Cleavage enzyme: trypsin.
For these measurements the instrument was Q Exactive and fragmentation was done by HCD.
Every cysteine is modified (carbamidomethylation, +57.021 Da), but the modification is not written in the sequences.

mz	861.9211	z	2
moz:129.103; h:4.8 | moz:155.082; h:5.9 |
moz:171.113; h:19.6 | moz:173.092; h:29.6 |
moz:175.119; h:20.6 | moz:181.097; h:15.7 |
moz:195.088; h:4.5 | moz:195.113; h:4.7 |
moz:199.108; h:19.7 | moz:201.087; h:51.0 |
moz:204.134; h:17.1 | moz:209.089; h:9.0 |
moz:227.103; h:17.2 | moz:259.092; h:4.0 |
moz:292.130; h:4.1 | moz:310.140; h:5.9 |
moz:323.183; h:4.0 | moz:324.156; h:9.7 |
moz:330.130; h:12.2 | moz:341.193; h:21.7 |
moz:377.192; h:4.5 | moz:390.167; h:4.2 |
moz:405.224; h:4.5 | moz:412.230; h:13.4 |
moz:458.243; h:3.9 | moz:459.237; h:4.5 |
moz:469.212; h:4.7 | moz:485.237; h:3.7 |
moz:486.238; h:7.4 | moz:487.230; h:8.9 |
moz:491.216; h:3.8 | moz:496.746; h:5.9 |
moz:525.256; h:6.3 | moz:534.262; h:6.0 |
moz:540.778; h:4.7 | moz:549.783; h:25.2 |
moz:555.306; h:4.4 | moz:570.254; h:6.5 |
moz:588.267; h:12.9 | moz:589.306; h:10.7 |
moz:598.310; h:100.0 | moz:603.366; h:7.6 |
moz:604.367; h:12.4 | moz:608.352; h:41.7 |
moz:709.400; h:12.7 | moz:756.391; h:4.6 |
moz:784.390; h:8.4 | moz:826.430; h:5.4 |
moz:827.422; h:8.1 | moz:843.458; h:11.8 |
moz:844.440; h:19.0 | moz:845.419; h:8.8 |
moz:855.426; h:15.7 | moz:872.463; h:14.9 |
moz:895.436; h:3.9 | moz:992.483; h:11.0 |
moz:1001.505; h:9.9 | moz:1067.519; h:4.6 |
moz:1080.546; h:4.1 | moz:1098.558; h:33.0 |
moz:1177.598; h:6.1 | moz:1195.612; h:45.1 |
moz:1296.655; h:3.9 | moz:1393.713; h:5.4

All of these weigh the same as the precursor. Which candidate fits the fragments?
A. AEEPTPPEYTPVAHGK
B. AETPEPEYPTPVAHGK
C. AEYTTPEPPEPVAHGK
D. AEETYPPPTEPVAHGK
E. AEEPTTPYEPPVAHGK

The answer is A, AEEPTPPEYTPVAHGK.

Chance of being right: 0.99
Fragment assignments:
ion	m/z
y1-H2O	129.10
int. VA	171.11
a2	173.09
int. PT-H2O	181.10
int. HG	195.09
int. PP	195.11
int. PT	199.11
b2	201.09
y2	204.13
int. EP	227.10
int. EE	259.09
y3-H2O	323.18
int. PPE	324.16
b3	330.13
y3	341.19
int. PEY	390.17
int. PVAH	405.22
y4	412.23
int. PEYT	491.22
y10-H2O(2+)	540.78
y10(2+)	549.78
int. PPEYT	588.27
y11-H2O(2+)	589.31
y11(2+)	598.31
y6	608.35
y7	709.40
y8	872.46
y9	1001.51
y10-H2O	1080.55
y10	1098.56
y11-H2O	1177.60
y11	1195.61
y12	1296.66
y13	1393.71